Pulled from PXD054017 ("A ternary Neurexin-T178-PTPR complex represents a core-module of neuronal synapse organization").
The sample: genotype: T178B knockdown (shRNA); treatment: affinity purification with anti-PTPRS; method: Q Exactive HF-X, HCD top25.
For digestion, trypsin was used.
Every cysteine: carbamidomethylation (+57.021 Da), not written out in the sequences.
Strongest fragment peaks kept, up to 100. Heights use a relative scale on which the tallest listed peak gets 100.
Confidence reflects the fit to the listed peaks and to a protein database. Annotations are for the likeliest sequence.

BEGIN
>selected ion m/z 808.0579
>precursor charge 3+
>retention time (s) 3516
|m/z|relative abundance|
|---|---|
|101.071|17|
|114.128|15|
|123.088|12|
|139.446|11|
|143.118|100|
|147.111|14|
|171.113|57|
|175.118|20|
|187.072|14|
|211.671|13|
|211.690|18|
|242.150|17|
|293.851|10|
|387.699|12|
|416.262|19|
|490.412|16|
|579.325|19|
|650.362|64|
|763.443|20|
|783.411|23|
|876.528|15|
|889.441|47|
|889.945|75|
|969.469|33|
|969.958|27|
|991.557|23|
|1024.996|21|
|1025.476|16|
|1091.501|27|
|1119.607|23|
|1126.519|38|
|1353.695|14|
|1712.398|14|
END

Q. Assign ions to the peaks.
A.
101.071  imm Q
143.118  a2
171.113  b2
175.118  y1
187.072  int AD
242.150  b3
416.262  y3
579.325  y4
650.362  y5
763.443  y6
783.411  y13(2+)
876.528  y7
889.441  y15(2+)
889.945  y15(2+)+i
969.469  y16(2+)
991.557  y8
1119.607  y9
1126.519  y19(2+)

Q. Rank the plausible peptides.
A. AVADQCPDSACKQDLLAYLQR
Est. probability: 99%

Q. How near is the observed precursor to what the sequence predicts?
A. Expected m/z 808.0545; deviation +4.2 ppm.